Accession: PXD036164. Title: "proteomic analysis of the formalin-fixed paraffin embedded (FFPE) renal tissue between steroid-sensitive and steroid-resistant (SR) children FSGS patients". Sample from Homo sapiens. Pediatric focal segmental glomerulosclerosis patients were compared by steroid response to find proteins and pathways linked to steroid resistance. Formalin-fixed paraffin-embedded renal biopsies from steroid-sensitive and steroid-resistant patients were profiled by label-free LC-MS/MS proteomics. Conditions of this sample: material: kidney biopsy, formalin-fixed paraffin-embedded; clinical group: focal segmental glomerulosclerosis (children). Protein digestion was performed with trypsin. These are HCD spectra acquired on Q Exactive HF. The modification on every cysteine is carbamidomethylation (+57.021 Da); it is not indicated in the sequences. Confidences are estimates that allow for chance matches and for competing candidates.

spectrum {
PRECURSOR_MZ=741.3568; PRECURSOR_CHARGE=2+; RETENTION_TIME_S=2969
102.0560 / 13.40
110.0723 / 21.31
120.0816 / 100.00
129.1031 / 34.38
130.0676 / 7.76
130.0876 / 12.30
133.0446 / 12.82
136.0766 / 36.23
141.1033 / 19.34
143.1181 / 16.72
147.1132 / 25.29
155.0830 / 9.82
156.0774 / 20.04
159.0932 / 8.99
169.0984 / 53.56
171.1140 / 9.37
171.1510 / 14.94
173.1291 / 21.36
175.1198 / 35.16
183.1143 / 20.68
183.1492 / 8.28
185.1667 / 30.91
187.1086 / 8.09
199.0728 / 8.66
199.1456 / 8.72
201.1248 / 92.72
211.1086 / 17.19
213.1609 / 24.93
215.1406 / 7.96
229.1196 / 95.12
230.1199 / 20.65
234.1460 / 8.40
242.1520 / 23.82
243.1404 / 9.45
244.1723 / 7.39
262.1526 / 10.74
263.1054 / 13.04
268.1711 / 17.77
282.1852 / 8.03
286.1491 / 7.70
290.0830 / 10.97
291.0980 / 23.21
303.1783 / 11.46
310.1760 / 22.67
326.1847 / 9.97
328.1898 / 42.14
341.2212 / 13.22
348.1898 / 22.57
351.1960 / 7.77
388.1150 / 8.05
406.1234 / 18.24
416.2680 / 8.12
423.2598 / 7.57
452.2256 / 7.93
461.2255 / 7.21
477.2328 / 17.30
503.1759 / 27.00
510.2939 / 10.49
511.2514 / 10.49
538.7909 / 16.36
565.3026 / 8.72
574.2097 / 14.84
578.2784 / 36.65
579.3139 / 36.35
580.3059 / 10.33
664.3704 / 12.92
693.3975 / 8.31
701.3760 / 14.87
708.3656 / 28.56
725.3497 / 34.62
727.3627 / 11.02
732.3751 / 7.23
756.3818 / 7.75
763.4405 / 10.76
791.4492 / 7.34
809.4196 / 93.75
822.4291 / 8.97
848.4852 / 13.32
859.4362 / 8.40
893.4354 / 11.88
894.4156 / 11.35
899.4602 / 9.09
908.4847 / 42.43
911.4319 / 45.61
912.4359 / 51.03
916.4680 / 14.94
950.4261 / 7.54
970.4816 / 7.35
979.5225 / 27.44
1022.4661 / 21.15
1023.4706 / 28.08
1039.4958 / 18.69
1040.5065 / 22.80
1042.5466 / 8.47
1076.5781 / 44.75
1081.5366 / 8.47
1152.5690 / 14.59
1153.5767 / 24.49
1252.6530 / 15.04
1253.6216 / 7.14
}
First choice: [Formyl]-DFDPAVTEYIQR 0.80
Precursor neutral mass: 1480.699 Da
Fragment annotation:
imm E	102.0560
imm F	120.0816
imm Y	136.0766
y1	175.1198
a2	263.1054
y2-NH3	286.1491
b2	291.0980
y2	303.1783
b3-H2O	388.1150
b3	406.1234
y3	416.2680
b4	503.1759
y9²⁺	538.7909
b5	574.2097
y4	579.3139
y5	708.3656
y6	809.4196
y7	908.4847
y8	979.5225
y9	1076.5781